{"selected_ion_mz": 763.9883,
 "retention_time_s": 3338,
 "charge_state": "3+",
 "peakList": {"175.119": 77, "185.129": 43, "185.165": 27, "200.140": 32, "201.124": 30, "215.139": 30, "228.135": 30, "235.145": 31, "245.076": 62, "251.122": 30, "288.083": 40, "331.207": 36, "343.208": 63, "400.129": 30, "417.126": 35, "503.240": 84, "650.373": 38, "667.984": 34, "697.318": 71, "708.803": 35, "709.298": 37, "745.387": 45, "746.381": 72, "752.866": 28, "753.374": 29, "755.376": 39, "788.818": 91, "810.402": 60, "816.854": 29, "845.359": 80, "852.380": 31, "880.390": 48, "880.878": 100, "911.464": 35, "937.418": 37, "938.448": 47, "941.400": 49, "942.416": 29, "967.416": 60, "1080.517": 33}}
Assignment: GDDELALC[Carbamidomethyl]C[Carbamidomethyl]C[Carbamidomethyl]NATLH[Carbamidomethyl]C[Carbamidomethyl]PAR, 0.90
Modified residues: carbamidomethylation on C8, carbamidomethylation on C9, carbamidomethylation on C10, carbamidomethylation on H15 and carbamidomethylation on C16
Formula: C89H144N30O33S4
Share of listed intensity explained: 49%
Bond coverage: 11 of 18
Neutral mass: 2288.943 Da
Stretches of unproven order: G1-D3, C9-T13, P17-A18
Peak labels:
175.119	y1 +R
343.208	y3 +PA
503.240	y4 +C[Carbamidomethyl]
697.318	y5 +H[Carbamidomethyl]
810.402	y6 +L
708.803	y11 2+
788.818	y12 2+ +C[Carbamidomethyl]
845.359	y13 2+ +L
880.878	y14 2+ +A
937.418	y15 2+ +L
288.083	b3 +GDD
417.126	b4 +E
185.129	LA internal
215.139	TL internal
245.076	DE internal

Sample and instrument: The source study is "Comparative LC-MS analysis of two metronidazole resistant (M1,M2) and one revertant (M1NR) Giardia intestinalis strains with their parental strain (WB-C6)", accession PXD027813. Derived from Giardia lamblia ATCC 50803. Proteomic comparison of two UV-mutagenesis-derived, in vitro selected metronidazole-resistant Giardia intestinalis lines (M1, M2) and a spontaneous sensitive revertant (M1NR) with their parental line WB-C6, to find changes underlying metronidazole resistance. Four replicates per line were grown without metronidazole; M1 was also grown with 20 µM metronidazole. Sample conditions: material: trophozoite cells; medium: TYI-S-33; strain: WB-C6; genotype: parental, metronidazole sensitive. The proteins had been digested by trypsin. MS instrument: Q Exactive Plus | fragmentation: HCD.